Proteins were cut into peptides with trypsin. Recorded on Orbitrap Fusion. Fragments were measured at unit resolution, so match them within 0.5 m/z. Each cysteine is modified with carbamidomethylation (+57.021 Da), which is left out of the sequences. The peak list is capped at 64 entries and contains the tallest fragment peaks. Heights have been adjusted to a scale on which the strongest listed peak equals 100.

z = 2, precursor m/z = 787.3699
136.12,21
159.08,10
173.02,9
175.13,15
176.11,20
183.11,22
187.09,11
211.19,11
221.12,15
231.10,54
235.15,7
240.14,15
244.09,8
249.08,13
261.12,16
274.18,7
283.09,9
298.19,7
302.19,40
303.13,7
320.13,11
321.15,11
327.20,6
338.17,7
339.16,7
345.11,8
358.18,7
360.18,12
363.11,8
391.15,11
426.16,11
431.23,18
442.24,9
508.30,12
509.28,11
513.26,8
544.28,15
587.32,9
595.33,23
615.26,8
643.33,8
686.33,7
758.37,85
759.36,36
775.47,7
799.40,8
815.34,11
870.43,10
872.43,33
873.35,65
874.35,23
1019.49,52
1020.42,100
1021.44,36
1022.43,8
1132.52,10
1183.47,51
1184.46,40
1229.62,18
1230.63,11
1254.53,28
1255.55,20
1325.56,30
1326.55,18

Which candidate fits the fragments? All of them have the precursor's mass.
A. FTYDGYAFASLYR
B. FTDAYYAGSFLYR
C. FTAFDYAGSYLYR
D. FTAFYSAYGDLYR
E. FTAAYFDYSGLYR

Answer E: FTAAYFDYSGLYR.

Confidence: 0.99
Interpreted peaks: 136.12 immonium Y, 175.13 y1, 221.12 a2, 231.10 b2-H2O, 249.08 b2, 302.19 b3-H2O, 320.13 b3, 338.17 y2, 363.11 a4, 391.15 b4, 508.30 y4, 595.33 y5, 758.37 y6, 759.36 y6 isotope, 873.35 y7, 874.35 y7 isotope, 1020.42 y8, 1021.44 y8 isotope, 1183.47 y9, 1184.46 y9 isotope, 1254.53 y10, 1255.55 y10 isotope, 1325.56 y11, 1326.55 y11 isotope